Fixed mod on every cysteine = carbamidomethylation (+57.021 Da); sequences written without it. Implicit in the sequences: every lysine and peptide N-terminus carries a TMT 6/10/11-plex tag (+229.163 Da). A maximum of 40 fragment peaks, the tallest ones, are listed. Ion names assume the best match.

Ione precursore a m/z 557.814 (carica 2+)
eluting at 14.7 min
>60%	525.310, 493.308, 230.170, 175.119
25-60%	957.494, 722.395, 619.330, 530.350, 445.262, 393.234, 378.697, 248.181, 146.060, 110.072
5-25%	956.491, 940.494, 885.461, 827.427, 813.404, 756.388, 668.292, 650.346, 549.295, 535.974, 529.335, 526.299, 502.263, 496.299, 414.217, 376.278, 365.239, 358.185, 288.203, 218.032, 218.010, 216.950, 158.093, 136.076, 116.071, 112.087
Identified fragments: 175.119 (y1), 288.203 (y2), 496.299 (y4), 722.395 (y6), 393.234 (b1), 619.330 (b3), 756.388 (b4), 378.697 (b4++), 827.427 (b5), 414.217 (b5++), 158.093 (y1-NH3), 365.239 (a1), 110.072 (immonium H), 112.087 (immonium R-NH3), 136.076 (immonium Y), 230.170 (whole tag)
Call: YPEHAIR, 0.95
Modifications: only the fixed ones; Elemental formula: C48[13C]4H80N13[15N]O13; Calculated mass: 1113.6134 Da; Backbone bonds with an ion: 5 of 6; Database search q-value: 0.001

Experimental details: Organism(s): Rattus norvegicus. Conditions of this sample: material: adenohypophysis; multiplexed conditions: negative control and GnRH (gonadorelin) treated. Proteins were digested with trypsin. Setup: Q Exactive HF, HCD.